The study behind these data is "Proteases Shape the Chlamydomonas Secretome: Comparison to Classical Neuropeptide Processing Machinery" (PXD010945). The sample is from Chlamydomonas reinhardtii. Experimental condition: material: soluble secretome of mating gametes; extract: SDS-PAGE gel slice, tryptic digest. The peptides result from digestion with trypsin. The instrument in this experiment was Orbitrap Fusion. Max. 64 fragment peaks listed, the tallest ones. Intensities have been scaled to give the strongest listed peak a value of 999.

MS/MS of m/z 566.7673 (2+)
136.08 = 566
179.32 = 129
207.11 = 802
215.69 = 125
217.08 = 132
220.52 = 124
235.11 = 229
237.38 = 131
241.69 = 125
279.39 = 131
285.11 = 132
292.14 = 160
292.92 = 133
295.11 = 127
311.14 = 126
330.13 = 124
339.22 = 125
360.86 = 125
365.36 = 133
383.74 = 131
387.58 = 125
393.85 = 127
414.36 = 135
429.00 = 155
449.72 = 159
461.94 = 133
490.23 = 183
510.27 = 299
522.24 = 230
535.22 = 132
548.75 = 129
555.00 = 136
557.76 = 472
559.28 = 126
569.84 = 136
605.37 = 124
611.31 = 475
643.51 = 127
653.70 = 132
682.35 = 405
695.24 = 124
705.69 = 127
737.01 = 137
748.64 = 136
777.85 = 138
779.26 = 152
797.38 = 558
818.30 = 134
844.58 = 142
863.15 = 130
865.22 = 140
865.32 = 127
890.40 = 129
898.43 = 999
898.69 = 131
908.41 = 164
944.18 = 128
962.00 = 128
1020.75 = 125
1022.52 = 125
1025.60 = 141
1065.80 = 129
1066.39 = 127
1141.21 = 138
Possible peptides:
  AYTDATFSTR - 0.99
Theoretical neutral mass: 1131.5197 Da | Precursor error: +0.3 ppm | Matched intensity: 43% | Protein match: Ferroxidase-like protein (FOX1, Q8LL91) | Species: Chlamydomonas reinhardtii | Residues whose order the peaks leave open: A1-Y2, F7-R10
Peak labels:
898.43	y8
207.11	a2
136.08	imm(Y)
797.38	y7
611.31	y5
557.76	precursor-H2O++
682.35	y6
510.27	y4
522.24	y9-H2O++
235.11	b2
449.72	y8++
217.08	internal-TD